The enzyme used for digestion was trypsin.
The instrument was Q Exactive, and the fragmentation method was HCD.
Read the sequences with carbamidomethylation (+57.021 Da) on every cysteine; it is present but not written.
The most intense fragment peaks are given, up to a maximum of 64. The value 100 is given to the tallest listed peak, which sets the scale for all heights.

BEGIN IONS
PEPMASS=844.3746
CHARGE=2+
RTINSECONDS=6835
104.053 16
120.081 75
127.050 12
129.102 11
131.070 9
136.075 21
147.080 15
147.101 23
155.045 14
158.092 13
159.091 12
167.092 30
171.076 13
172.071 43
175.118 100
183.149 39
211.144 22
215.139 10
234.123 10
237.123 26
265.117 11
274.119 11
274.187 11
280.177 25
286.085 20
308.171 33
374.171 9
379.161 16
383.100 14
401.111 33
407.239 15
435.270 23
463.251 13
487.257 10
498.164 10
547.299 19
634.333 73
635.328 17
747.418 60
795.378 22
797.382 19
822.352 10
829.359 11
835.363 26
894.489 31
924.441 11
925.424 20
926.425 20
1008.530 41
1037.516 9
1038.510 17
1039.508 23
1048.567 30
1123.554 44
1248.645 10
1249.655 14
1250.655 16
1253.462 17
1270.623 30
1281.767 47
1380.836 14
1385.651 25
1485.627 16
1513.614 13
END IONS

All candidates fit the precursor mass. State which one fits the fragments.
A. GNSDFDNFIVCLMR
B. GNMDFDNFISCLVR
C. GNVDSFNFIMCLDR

Answer: B
b and y ions matched: 2 for A, 11 for B and 2 for C.

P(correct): 0.90
Matched peaks: {"104.05": "immonium M", "120.08": "immonium F", "155.05": "b2-NH3", "158.09": "y1-NH3", "172.07": "b2", "175.12": "y1", "274.19": "y2", "286.09": "b3-NH3", "401.11": "b4-NH3", "547.30": "y4", "634.33": "y5", "747.42": "y6", "894.49": "y7", "1008.53": "y8", "1123.55": "y9", "1270.62": "y10", "1385.65": "y11"}